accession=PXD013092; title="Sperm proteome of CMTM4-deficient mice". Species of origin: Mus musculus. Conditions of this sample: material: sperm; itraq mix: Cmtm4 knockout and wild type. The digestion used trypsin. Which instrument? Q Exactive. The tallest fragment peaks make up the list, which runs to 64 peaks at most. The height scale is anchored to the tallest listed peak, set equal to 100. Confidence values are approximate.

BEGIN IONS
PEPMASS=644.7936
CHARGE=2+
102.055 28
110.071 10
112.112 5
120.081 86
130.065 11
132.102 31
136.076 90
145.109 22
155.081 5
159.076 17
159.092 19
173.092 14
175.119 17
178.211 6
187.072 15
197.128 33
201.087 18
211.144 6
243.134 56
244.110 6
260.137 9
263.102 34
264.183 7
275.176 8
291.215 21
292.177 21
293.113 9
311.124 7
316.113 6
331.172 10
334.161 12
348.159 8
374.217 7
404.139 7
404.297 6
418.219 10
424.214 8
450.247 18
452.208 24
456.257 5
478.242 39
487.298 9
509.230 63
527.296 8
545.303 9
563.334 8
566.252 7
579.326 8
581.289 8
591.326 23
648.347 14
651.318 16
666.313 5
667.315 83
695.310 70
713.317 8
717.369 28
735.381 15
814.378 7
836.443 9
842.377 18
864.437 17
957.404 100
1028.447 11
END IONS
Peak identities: [(132.102, "y1"), (292.177, "b1"), (452.208, "b2"), (509.230, "b3"), (695.310, "b4"), (842.377, "b5"), (957.404, "b6"), (1028.447, "b7"), (243.134, "y2-18"), (264.183, "a1"), (424.214, "a2"), (667.315, "a4"), (814.378, "a5"), (316.113, "int. DAE"), (404.139, "int. C[Carbamidomethyl]GW"), (102.055, "imm. E"), (120.081, "imm. F"), (159.092, "imm. W"), (145.109, "whole tag")]
Rank 1: [iTRAQ4plex]-FC[Carbamidomethyl]GWFDAEL
Confidence: near certain, 99%
Also possible: -
PTMs: an iTRAQ 4-plex tag on the N-terminus and carbamidomethylation on C2; Chemical formula: C58[13C]3H81N12[15N]O16S; Monoisotopic mass: 1287.5716 Da; Mass error: +0.8 ppm; Intensity explained: 51%; Backbone bonds with an ion: 8 of 8; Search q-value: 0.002; Neutral mass: 1287.573 Da; Termini: one end was not made by the enzyme; Order not shown by the fragments: none